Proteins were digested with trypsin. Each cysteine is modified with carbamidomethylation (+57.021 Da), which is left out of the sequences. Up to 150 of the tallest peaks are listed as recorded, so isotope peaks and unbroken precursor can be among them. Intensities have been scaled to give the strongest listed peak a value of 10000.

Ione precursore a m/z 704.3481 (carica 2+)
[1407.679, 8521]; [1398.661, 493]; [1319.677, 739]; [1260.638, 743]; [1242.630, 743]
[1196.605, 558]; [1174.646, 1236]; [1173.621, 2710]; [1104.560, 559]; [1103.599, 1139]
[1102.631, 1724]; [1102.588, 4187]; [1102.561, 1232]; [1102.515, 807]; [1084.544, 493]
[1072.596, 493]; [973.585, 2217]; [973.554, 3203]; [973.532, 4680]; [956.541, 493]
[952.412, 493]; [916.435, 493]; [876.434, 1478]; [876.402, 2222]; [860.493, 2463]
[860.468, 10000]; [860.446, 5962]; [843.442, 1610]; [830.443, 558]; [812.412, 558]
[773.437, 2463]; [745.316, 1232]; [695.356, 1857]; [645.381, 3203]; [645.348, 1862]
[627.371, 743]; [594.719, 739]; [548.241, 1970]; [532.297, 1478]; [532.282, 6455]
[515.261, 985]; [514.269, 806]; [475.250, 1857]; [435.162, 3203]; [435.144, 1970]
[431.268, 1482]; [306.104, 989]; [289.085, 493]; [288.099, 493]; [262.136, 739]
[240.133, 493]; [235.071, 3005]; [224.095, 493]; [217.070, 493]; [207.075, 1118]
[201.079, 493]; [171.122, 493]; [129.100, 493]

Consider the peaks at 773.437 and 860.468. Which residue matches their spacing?
Gap of 87.031 observed, consistent with residue mass 87.032 for serine (S).

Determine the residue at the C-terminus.
Arginine, i.e. R.

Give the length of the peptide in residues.
13 amino acid residues.

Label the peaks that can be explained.
532.282 [y5+], 645.381 [y6+], 773.437 [y7+], 860.468 [y8+], 973.532 [y9+], 1102.588 [y10+], 1173.621 [y11+], 1260.638 [y12+], 235.071 [b2+], 435.162 [b4+], 548.241 [b5+], 876.402 [b8+], 514.269 [y5-H2O+], 515.261 [y5-NH3+], 843.442 [y8-NH3+], 1242.630 [y12-H2O+], 288.099 [b3-H2O+], 745.316 [b7-H2O+], 812.412 [b8-CH4SO+], 695.356 [precursor-H2O++], 1103.599 [y10+ M+1]

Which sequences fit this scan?
M[+15.9949]SAEISQIGTQAR
Assignment confidence: very high
Other possibilities: none

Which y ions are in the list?
y5, y6, y7, y8, y9, y10, y11 and y12.

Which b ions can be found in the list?
b2, b4, b5 and b8.